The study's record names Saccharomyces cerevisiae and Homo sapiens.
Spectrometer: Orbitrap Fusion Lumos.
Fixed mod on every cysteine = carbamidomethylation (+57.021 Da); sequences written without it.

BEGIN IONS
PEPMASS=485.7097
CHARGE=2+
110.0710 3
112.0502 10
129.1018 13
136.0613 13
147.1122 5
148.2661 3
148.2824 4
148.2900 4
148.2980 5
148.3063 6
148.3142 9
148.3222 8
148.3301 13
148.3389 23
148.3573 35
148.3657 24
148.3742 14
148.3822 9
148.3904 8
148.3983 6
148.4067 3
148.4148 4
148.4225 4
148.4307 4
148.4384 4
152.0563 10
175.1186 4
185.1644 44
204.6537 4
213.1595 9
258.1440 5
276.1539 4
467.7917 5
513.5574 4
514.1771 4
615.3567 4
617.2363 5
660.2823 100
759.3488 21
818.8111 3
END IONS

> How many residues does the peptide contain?
The peptide is 8 residues long.

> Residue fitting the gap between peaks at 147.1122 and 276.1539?
Spacing 129.0417 -> glutamate (E), residue mass 129.0426.

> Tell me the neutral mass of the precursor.
969.405 Da; that is (m/z − 1.00728) times 2.

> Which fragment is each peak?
{"y1-H2O": 129.1018, "y1": 147.1122, "a2": 185.1644, "b2": 213.1595, "y2-H2O": 258.1440, "y2": 276.1539, "y6-H3PO4": 660.2823, "y7-H3PO4": 759.3488}

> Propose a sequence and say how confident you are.
#1 LVAS[+79.9663]DEEK (prob. 99%)

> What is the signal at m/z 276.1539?
The annotation at m/z 276.1539 is y2, which stands for the last 2 residues (EK), charge 1+.